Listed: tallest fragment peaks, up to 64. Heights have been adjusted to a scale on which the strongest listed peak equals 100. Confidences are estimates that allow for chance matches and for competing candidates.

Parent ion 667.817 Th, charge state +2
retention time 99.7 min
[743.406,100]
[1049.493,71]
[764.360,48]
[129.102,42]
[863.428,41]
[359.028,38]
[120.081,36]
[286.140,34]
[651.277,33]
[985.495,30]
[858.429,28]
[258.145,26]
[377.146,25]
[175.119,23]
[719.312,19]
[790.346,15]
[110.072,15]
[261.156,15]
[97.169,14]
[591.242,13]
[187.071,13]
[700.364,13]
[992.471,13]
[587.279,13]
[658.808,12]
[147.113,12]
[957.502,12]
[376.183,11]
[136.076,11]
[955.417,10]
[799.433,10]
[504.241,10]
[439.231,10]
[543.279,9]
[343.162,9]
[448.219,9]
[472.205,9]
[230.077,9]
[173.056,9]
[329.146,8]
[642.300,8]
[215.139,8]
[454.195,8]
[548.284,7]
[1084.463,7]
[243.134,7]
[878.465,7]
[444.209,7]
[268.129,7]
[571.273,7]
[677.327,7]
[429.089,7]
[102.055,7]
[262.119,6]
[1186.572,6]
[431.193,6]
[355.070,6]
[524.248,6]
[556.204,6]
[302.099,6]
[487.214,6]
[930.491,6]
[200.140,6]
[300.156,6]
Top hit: DGIGEVIM[+15.9949]QDGGK
Confidence in the match: high, 99%
Modifications: oxidation on M8 | Elemental formula: C54H91N15O22S | Calculated monoisotopic mass: 1333.6184 Da | Share of listed intensity explained: 51% | Species: Drosophila melanogaster | Stretches of unproven order: D1-G2
Interpreted peaks:
[743.406,100] none
[1049.493,71] y10
[764.360,48] y7
[129.102,42] y1-H2O
[863.428,41] y8
[359.028,38] none
[120.081,36] none
[286.140,34] b3
[651.277,33] y6
[985.495,30] y10-CH4SO
[858.429,28] none
[258.145,26] a3
[377.146,25] none
[175.119,23] none
[719.312,19] none
[790.346,15] none
[110.072,15] none
[261.156,15] y3
[97.169,14] none
[591.242,13] none
[187.071,13] none
[700.364,13] y7-CH4SO
[992.471,13] y9
[587.279,13] y6-CH4SO
[658.808,12] p-H2O^2
[147.113,12] y1
[957.502,12] none
[376.183,11] y4
[136.076,11] none
[955.417,10] none
[799.433,10] y8-CH4SO
[504.241,10] y5
[439.231,10] none
[543.279,9] a6
[343.162,9] b4
[448.219,9] none
[472.205,9] b5
[230.077,9] internal DGG
[173.056,9] b2
[329.146,8] none
[642.300,8] none
[215.139,8] none
[454.195,8] b5-H2O
[548.284,7] none
[1084.463,7] none
[243.134,7] none
[878.465,7] none
[444.209,7] a5
[268.129,7] b3-H2O
[571.273,7] b6
[677.327,7] none
[429.089,7] none
[102.055,7] imm E
[262.119,6] none
[1186.572,6] none
[431.193,6] none
[355.070,6] none
[524.248,6] none
[556.204,6] none
[302.099,6] none
[487.214,6] y5-NH3
[930.491,6] none
[200.140,6] none
[300.156,6] internal IGE

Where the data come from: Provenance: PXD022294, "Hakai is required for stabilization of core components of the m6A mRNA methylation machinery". Sample origin: Drosophila melanogaster. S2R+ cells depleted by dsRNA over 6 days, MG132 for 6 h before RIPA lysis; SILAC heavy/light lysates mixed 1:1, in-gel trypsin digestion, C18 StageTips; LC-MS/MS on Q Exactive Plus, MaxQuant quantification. The protein sample was treated with trypsin for digestion. Spectra were recorded on Q Exactive Plus using HCD fragmentation.